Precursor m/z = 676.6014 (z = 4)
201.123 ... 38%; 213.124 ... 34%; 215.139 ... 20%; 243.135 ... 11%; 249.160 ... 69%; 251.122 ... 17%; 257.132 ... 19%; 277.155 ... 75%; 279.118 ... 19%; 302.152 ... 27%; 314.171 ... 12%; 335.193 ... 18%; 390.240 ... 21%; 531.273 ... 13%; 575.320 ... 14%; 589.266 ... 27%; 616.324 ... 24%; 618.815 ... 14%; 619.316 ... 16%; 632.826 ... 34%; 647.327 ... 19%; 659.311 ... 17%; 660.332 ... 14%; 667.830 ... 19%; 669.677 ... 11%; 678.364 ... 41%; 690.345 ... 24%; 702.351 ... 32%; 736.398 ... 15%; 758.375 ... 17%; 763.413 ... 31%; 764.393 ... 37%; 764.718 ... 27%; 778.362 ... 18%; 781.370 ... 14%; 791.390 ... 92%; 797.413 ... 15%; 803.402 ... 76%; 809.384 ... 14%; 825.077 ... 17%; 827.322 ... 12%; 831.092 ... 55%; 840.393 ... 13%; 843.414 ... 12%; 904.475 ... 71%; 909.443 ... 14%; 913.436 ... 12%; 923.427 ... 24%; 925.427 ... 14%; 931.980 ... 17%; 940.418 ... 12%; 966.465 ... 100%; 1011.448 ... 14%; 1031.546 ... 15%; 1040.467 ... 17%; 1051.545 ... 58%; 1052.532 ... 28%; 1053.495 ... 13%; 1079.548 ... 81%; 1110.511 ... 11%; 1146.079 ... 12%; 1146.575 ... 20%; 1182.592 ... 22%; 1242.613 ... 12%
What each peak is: none made
Call: unidentified

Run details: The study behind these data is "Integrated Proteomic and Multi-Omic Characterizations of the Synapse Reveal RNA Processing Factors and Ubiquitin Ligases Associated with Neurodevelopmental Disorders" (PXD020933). Species listed for the study: Homo sapiens and Mus musculus. Sample details: strain: hiPSC-derived induced neurons; material: induced neurons; time: 3 weeks; extract: postsynaptic density fraction. Proteins were cut into peptides with trypsin. Note that the data were acquired on Q Exactive with HCD fragmentation.